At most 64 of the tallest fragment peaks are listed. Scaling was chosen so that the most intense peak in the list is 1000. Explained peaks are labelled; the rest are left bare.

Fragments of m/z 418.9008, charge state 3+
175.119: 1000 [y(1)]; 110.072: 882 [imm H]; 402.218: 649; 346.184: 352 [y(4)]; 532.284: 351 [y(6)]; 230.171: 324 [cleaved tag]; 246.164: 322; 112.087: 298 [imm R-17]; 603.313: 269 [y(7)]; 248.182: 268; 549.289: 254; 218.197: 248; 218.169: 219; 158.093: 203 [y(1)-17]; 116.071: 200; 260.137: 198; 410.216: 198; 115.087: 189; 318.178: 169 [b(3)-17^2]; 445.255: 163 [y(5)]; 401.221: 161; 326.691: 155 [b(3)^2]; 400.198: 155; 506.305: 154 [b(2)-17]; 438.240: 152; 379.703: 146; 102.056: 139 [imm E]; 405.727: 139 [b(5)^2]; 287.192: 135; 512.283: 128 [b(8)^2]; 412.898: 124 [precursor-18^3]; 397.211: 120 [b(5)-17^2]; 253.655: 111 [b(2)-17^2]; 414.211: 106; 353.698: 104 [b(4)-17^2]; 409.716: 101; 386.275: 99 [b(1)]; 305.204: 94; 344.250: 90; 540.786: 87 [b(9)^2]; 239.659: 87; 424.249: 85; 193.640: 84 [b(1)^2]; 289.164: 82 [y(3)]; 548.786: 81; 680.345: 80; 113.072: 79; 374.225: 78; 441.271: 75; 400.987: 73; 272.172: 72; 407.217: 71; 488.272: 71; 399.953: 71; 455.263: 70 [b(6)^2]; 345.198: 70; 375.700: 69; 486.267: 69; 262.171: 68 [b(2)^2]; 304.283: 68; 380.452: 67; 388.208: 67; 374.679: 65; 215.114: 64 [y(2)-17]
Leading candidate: [TMT6plex]-RHEASVGGGR - 99%
PTMs: a TMT 6/10/11-plex tag on the N-terminus
Elemental formula: C48[13C]4H88N19[15N]O16
Monoisotopic mass: 1253.6792 Da
Explained intensity: 52%
Backbone bonds with an ion: 9 of 9
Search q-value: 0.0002
Source protein: Myeloid leukemia factor 2 (Mlf2, A0ABK0LWT5)
Residues: 277-286
Taxon: Rattus norvegicus
Precursor neutral mass: 1253.681 Da

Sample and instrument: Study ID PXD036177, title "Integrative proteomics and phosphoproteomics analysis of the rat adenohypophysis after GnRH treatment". Sample source (organism): Rattus norvegicus. Sample details: material: adenohypophysis; multiplexed conditions: negative control and GnRH (gonadorelin) treated. The digestion used trypsin. Fragmentation was carried out by HCD, with Q Exactive HF as the instrument.